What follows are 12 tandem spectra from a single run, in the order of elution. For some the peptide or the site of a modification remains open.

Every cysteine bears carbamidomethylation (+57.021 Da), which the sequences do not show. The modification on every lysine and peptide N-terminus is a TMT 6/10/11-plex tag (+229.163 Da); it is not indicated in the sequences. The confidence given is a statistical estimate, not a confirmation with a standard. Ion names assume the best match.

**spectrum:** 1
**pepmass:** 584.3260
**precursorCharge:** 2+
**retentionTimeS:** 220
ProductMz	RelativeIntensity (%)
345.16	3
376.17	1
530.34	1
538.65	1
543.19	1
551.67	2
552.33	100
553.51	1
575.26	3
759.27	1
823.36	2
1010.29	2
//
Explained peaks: -
Best candidate: no reliable match

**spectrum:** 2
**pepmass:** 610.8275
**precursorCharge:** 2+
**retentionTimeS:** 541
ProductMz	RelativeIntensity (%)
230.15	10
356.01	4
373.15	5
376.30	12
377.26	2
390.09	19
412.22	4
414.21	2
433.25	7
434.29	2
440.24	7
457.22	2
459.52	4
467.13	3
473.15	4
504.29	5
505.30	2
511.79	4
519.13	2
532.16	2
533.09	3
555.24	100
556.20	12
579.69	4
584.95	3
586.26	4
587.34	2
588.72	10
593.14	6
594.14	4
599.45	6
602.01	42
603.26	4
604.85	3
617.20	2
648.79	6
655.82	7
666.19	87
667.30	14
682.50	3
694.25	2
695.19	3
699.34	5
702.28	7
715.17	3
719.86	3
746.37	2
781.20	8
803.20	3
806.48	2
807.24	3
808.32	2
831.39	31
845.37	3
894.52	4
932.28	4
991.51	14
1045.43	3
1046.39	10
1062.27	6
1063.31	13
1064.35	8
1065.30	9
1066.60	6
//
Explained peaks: -
Best candidate: no confident match

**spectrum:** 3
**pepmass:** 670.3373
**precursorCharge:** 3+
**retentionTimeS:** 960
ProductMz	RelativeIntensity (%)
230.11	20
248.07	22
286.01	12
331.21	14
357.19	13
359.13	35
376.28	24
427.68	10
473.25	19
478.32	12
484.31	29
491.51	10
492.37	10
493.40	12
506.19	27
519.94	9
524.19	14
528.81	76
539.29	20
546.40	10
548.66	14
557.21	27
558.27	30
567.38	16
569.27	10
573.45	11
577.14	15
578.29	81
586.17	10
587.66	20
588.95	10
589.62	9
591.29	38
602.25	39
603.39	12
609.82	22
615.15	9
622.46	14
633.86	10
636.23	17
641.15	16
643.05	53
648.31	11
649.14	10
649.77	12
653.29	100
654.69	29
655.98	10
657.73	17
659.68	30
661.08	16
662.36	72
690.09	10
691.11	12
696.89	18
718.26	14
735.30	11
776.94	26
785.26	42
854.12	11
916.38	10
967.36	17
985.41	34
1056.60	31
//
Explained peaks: -
Best candidate: unknown

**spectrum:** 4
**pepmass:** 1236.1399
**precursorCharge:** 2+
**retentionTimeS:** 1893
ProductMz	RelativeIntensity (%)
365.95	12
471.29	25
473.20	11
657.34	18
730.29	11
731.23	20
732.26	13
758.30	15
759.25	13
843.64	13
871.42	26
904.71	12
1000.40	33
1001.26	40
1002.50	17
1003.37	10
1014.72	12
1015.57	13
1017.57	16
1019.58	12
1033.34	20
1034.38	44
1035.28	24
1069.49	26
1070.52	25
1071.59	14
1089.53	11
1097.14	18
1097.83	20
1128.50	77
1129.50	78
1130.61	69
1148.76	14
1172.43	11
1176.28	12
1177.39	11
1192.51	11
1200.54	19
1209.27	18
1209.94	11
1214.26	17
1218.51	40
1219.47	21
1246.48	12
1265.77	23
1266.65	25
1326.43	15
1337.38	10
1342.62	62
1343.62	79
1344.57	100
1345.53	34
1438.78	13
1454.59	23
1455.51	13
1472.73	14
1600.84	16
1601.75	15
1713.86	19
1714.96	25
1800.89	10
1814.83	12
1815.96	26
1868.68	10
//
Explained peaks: -
Best candidate: no reliable match

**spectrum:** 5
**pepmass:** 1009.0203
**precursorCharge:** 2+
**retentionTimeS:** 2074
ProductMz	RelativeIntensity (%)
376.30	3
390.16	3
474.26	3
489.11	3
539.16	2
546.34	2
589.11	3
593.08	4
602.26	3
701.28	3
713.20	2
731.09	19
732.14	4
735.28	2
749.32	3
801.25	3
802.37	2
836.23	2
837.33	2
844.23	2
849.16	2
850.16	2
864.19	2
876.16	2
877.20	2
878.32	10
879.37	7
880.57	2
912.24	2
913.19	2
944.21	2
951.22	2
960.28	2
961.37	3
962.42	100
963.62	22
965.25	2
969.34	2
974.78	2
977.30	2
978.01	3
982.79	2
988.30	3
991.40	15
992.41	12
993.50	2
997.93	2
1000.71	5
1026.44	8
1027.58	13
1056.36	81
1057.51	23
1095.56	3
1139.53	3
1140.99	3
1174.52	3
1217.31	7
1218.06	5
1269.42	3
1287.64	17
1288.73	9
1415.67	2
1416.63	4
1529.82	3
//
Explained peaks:
991.40 b(6)+
878.32 b(5)+
1026.44 y(10)+
879.37 b(5)+ isotope
1139.53 y(11)+
749.32 b(4)+
489.11 b(2)+
589.11 y(5)+
801.25 y(7)+
602.26 b(3)+
390.16 b(1)+
474.26 y(4)+
912.24 y(9)-NH3+
1415.67 y(13)+
Best candidate: CVIFEIPGAPDDEAVR
Certainty: favoured, 75%

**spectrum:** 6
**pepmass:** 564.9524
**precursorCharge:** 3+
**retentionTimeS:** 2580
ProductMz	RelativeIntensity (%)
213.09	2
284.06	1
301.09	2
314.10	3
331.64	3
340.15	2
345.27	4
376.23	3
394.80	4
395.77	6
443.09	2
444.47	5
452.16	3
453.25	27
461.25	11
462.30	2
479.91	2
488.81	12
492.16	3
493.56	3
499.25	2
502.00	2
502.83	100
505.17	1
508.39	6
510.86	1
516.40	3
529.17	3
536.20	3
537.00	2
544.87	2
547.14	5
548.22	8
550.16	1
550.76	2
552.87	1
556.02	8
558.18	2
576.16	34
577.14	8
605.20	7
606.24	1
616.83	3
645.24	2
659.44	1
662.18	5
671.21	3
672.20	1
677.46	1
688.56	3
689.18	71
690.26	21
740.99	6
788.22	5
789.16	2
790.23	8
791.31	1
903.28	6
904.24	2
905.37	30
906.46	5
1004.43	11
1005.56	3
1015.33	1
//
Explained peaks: -
Best candidate: not identified

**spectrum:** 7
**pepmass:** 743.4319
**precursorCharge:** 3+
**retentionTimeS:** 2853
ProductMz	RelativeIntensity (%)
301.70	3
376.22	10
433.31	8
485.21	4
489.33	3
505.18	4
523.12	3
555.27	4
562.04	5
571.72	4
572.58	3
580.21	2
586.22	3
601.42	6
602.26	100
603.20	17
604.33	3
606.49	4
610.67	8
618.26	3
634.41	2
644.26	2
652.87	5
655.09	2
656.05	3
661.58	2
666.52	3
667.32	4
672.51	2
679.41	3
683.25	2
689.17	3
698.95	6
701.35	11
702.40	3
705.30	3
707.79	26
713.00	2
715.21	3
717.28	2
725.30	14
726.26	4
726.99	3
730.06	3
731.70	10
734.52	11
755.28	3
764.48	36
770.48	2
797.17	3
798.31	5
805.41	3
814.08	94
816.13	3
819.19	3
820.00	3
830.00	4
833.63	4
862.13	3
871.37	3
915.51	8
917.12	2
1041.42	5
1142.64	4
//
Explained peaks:
602.26 y(3)+
814.08 b(13)++
764.48 b(12)++
603.20 y(3)+ isotope
701.35 y(4)+
376.22 y(1)+
1041.42 b(7)+
1142.64 b(8)+
505.18 y(2)+
555.27 b(3)+
871.37 y(6)+
702.40 y(4)+ isotope
Best candidate: ILVELDETSQGLVPEK
Certainty: secure, 99%

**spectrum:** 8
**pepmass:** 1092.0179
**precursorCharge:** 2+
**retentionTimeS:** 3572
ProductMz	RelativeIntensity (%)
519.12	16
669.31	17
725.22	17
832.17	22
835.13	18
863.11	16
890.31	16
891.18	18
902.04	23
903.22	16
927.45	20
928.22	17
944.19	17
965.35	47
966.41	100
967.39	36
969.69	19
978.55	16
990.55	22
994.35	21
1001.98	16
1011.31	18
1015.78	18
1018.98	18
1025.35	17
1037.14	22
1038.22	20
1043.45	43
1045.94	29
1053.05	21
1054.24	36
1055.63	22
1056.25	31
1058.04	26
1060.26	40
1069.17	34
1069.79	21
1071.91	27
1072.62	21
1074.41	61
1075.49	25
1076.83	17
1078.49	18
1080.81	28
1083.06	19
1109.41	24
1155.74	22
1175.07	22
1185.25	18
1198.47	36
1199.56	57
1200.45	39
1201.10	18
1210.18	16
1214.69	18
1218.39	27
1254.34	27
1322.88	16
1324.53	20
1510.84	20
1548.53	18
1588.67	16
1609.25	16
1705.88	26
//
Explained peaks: -
Best candidate: no confident match

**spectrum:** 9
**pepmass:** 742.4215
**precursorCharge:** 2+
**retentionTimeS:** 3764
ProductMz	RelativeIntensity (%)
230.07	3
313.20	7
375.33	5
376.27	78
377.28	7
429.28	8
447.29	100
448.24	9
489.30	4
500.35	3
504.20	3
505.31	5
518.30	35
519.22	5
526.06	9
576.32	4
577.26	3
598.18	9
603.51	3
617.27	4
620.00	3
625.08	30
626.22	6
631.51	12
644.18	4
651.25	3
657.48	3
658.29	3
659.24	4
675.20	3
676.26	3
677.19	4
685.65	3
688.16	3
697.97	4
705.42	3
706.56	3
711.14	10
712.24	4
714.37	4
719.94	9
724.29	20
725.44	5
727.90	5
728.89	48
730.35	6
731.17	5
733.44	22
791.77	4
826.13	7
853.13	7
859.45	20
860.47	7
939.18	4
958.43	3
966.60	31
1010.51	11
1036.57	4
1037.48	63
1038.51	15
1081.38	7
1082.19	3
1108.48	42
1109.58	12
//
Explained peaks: -
Best candidate: unassigned

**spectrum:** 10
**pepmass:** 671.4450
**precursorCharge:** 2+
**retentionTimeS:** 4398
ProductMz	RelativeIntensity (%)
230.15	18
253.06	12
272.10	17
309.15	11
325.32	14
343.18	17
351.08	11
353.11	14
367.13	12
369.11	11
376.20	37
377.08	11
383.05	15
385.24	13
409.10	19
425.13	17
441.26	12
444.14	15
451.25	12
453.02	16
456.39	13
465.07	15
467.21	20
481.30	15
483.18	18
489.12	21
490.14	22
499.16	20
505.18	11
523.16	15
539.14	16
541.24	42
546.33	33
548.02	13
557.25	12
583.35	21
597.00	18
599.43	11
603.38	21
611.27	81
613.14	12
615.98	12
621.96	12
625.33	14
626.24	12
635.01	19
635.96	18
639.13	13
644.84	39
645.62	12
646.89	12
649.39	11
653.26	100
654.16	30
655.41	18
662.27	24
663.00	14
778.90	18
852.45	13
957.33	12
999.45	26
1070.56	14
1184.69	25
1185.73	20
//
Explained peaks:
999.45 y(8)+
662.27 precursor-H2O++
490.14 b(2)+
603.38 b(3)+
343.18 b(1)+
272.10 y(2)+
1070.56 b(7)+
385.24 y(3)+
852.45 y(7)+
367.13 y(3)-H2O+
957.33 b(6)+
Best candidate: LFLLQLIPR
Certainty: probable, 90%

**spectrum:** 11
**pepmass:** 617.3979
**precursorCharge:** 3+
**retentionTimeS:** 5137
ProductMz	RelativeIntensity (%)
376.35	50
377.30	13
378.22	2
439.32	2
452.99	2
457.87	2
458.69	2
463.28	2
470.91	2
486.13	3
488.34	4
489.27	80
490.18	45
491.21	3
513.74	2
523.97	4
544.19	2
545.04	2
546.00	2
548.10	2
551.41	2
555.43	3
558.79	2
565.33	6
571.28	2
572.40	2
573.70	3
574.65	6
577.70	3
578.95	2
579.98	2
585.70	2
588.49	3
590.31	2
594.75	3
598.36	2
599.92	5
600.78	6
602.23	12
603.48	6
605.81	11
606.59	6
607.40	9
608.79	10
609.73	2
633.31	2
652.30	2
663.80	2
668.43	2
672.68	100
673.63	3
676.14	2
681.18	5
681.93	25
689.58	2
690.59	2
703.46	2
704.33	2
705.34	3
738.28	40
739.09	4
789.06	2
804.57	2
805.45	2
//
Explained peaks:
672.68 b(11)-H2O++
489.27 y(2)+
376.35 y(1)+
738.28 b(12)++
602.23 y(3)+
703.46 y(4)+
Best candidate: FSLVISGLTTILK
Certainty: probable, 85%

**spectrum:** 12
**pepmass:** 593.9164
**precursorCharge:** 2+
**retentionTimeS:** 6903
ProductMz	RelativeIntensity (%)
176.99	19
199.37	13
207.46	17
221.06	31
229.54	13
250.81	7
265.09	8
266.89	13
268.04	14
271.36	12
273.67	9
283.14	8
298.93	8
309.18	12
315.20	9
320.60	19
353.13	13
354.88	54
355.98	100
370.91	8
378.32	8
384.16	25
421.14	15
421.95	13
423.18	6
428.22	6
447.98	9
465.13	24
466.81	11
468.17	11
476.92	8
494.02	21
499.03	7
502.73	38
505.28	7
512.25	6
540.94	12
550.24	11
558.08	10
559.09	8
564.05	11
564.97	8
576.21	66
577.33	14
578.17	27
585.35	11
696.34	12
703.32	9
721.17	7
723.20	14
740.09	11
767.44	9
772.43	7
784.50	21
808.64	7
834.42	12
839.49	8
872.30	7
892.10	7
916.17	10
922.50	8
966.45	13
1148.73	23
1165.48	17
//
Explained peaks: -
Best candidate: unknown

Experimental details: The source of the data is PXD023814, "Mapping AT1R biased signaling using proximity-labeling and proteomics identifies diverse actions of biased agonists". The sample was prepared from Homo sapiens. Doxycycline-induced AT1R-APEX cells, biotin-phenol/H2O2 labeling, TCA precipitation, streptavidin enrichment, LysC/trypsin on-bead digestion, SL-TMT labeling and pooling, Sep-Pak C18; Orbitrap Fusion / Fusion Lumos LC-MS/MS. Recorded for this sample: material: cells (streptavidin-enriched proximity-labeled proteins); genotype: doxycycline-inducible AT1R-APEX overexpression; extract: biotin-streptavidin enrichment; method: TMT multiplexed labeling, Orbitrap. Digestion: trypsin. Precursor fragmentation: CID. Fragment tolerance: 0.5 m/z.